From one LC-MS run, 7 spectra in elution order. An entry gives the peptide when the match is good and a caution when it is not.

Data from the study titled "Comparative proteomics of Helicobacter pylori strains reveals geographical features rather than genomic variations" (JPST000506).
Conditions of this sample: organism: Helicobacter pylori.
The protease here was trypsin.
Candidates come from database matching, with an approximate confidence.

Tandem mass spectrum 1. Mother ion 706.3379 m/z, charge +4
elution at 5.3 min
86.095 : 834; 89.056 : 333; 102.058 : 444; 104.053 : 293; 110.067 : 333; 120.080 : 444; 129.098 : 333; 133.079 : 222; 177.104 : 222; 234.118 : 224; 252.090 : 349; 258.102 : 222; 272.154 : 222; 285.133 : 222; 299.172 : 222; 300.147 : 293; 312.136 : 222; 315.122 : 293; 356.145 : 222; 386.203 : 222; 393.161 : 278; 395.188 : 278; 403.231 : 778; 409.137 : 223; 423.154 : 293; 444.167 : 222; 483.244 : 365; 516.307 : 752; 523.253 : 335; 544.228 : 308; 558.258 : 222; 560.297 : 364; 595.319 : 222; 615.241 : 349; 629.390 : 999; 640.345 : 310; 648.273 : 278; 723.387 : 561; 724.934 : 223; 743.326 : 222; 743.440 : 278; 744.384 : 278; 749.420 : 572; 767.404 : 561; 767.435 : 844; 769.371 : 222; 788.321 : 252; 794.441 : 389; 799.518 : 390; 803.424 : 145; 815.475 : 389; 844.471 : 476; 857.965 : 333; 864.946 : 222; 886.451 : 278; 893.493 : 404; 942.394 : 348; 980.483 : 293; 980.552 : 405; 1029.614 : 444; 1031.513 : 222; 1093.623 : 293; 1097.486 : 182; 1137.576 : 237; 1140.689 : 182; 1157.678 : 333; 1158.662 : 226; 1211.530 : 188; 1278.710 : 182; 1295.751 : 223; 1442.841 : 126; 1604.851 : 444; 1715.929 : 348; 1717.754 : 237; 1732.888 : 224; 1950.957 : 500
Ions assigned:
* 86.095 = immonium L/I
* 104.053 = immonium M
* 120.080 = immonium F
* 299.172 = int(LNA)
* 386.203 = y4-NH3
* 403.231 = y4
* 516.307 = y5
* 544.228 = b5
* 629.390 = y6
* 743.326 = b7
* 799.518 = y8
* 857.965 = y15-H2O 2+
* 1029.614 = y10
* 1031.513 = y18-H2O 2+
* 1097.486 = b19 2+
* 1604.851 = y14
* 1732.888 = y15
* 1950.957 = y17
Leading candidate: EGLEN(+0.98)AQESMQYFHQETGLLLNAAK - likely, 70% or EGLENAQESMQYFHQ(+0.98)ETGLLLNAAK - unlikely, 5% or anything else - unlikely, 25%
Too few site-determining ions to place the modification firmly.

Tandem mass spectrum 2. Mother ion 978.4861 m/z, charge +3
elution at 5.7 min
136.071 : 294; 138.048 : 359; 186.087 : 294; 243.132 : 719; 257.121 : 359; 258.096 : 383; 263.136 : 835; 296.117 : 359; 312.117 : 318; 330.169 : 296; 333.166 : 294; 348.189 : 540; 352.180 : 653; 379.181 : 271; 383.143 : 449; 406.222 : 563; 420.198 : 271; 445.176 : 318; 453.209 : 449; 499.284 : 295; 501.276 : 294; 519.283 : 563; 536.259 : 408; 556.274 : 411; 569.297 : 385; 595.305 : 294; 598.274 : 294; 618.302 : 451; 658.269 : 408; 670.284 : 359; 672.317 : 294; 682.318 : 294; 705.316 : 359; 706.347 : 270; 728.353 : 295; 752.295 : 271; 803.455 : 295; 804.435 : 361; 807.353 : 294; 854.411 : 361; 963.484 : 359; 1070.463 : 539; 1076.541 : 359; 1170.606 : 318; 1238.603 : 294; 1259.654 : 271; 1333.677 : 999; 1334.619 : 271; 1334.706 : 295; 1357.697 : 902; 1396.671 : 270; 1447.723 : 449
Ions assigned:
* 243.132 = b2
* 406.222 = y4
* 705.316 = b6-H2O
* 803.455 = y8
* 963.484 = y9
* 1333.677 = y12
* 1447.723 = y13
Leading candidate: IEYETSFLFVGAQNPC(+57.02)LC(+57.02)GNLLSATK as its M+1 isotope - possible, 55% or anything else - possible, 45%

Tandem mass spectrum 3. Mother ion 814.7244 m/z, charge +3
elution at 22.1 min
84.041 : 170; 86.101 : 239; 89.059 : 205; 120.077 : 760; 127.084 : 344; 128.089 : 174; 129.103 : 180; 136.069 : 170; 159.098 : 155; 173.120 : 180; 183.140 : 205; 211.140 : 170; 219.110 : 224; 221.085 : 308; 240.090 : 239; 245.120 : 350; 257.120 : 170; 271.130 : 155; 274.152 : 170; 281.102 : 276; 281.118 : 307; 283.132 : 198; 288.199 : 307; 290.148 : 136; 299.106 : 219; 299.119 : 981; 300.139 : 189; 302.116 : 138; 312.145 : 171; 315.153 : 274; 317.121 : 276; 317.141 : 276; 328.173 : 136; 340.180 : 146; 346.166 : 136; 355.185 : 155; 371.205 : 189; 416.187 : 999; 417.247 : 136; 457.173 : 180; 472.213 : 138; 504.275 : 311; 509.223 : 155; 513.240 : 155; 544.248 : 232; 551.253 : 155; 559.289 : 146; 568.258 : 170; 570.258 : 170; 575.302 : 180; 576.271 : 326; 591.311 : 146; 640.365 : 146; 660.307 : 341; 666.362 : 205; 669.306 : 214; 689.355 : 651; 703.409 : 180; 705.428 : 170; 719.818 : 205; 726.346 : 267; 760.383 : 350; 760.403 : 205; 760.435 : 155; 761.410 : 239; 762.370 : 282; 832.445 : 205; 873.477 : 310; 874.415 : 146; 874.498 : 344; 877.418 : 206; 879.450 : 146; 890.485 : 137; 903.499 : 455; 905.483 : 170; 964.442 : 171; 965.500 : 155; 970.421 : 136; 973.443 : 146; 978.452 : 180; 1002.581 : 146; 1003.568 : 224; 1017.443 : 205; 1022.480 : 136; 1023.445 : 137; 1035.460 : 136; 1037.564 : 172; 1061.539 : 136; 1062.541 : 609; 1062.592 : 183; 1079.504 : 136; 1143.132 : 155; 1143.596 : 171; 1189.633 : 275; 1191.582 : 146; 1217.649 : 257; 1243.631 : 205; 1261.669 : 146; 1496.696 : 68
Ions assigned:
* 129.103 = y1-H2O
* 417.247 = y4
* 457.173 = b4-NH3
* 504.275 = y5
* 509.223 = b9-H2O 2+
* 689.355 = y7
* 719.818 = b13 2+
* 760.403 = y8
* 873.477 = y9
* 877.418 = b16 2+
* 1017.443 = b9-H2O
* 1035.460 = b9
* 1061.539 = y11
* 1243.631 = y13-NH3
Leading candidate: N(+0.98)FNPFKDNGFAQGMLANASAQAK - unlikely, 35% or NFNPFKDN(+0.98)GFAQGMLANASAQAK - unlikely, 25% or NFN(+0.98)PFKDNGFAQGMLANASAQAK - unlikely, 10% or anything else - unlikely, 30%
Too few site-determining ions to place the modification firmly.

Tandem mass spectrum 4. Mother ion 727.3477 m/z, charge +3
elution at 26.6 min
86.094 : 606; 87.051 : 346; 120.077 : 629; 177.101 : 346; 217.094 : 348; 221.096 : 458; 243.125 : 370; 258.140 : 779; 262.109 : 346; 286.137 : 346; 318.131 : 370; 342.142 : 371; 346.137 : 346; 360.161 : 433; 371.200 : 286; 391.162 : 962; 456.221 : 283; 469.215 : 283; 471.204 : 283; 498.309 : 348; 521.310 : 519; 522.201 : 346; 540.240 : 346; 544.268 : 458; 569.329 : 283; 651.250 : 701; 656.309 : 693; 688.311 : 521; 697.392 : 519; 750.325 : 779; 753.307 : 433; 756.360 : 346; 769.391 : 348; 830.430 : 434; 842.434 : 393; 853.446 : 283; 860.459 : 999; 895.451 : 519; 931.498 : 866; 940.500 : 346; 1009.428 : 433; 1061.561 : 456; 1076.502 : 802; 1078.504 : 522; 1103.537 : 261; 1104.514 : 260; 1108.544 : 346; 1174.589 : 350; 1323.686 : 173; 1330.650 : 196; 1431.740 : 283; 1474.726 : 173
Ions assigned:
* 86.094 = immonium L/I
* 177.101 = a1
* 360.161 = int(MEV)
* 391.162 = b3
* 498.309 = y4
* 522.201 = b4
* 569.329 = y5
* 651.250 = b5
* 697.392 = y7
* 750.325 = b6
* 860.459 = y8
* 895.451 = y16 2+
* 931.498 = y9
Leading candidate: (+57.02)-FGEMEVWALEAYGAAHTLK - likely, 75% or anything else - unlikely, 25%

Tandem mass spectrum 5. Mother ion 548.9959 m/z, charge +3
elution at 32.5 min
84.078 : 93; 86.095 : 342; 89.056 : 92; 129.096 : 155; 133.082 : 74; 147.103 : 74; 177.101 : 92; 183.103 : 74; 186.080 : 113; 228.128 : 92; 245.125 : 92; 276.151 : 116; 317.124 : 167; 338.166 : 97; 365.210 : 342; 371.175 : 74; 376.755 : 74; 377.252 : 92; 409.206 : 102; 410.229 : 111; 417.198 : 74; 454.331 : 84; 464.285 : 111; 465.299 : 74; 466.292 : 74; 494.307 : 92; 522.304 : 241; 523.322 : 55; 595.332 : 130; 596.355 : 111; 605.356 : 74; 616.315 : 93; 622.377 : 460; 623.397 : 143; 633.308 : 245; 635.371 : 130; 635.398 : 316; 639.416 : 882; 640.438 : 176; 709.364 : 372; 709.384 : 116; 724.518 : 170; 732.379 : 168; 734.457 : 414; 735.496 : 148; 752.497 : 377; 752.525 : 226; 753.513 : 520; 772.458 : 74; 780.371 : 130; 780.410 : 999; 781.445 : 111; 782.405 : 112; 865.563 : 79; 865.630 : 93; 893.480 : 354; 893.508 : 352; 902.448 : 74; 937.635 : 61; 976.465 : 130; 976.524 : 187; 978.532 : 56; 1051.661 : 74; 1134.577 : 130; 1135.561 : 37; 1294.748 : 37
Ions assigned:
* 86.095 = immonium L/I
* 317.124 = int(ANM)
* 376.755 = b7 2+
* 464.285 = y4
* 595.332 = y5
* 709.364 = y6
* 752.497 = b7
* 780.410 = y7
* 893.480 = y8
Leading candidate: KLILANVLANMVFAK - likely, 65% or anything else - unlikely, 35%

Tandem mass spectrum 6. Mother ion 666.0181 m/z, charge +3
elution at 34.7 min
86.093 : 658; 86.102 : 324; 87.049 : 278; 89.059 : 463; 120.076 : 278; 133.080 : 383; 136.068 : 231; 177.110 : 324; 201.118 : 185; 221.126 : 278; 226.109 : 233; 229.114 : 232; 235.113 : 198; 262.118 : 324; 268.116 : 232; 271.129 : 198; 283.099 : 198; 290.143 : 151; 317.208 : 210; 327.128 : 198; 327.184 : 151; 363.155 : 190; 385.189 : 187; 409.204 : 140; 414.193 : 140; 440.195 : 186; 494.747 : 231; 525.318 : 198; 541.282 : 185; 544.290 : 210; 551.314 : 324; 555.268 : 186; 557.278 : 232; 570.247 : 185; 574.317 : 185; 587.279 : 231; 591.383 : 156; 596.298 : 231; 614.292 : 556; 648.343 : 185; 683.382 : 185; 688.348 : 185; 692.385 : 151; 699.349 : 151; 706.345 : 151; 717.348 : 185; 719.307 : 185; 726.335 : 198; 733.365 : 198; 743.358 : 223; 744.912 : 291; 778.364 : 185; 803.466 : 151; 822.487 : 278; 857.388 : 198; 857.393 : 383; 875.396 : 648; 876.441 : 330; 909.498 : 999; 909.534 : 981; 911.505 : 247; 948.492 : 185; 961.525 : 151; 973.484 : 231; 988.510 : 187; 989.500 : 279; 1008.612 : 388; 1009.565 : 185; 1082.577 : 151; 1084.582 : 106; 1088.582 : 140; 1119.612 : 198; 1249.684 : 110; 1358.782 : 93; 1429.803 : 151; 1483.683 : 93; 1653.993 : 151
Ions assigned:
* 385.189 = b3
* 551.314 = y5
* 614.292 = b5
* 683.382 = y13-NH3 2+
* 743.358 = b6-H2O
* 822.487 = y8
* 857.388 = b7-H2O
* 875.396 = b7
* 909.498 = y9
Leading candidate: (+57.02)-VNNQTFNLVSGTLSFLGK - possible, 40% or anything else - possible, 60%

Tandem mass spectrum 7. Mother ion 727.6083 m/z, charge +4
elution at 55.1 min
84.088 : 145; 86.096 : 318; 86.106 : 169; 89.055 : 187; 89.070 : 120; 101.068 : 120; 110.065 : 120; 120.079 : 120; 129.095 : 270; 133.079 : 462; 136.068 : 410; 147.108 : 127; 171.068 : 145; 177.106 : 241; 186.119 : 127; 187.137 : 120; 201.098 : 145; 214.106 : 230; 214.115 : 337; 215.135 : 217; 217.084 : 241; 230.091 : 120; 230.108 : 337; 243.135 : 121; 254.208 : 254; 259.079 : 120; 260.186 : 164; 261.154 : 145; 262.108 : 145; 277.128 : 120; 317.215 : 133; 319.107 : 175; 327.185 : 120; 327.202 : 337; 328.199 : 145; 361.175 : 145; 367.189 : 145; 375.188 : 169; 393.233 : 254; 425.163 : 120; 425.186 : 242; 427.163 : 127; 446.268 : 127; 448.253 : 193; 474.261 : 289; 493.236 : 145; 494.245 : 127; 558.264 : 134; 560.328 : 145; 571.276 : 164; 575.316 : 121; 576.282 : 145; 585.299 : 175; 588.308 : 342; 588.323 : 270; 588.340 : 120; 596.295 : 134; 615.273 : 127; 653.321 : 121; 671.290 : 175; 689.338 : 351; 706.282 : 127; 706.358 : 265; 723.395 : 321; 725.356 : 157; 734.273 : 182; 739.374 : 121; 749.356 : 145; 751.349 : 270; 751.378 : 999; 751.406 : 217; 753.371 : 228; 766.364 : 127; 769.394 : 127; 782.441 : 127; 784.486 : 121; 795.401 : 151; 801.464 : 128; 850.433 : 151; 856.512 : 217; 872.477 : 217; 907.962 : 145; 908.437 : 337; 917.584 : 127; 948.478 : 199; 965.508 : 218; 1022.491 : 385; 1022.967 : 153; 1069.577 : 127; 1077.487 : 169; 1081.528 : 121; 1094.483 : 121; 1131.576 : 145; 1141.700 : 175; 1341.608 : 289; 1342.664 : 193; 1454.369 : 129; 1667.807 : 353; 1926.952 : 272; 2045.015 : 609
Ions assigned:
* 86.096 = immonium L/I
* 120.079 = immonium F
* 214.115 = b2
* 327.202 = b3
* 588.308 = b5
* 671.290 = y11 2+
* 689.338 = y6
* 751.378 = b6
* 907.962 = b15-NH3 2+
* 948.478 = b8-NH3
* 965.508 = b8
* 1022.491 = y17 2+
* 1341.608 = y11
* 1667.807 = y14
Leading candidate: (+57.02)-VGIFNYITQFVNIHQEEEDENALK - possible, 40% or anything else - possible, 60%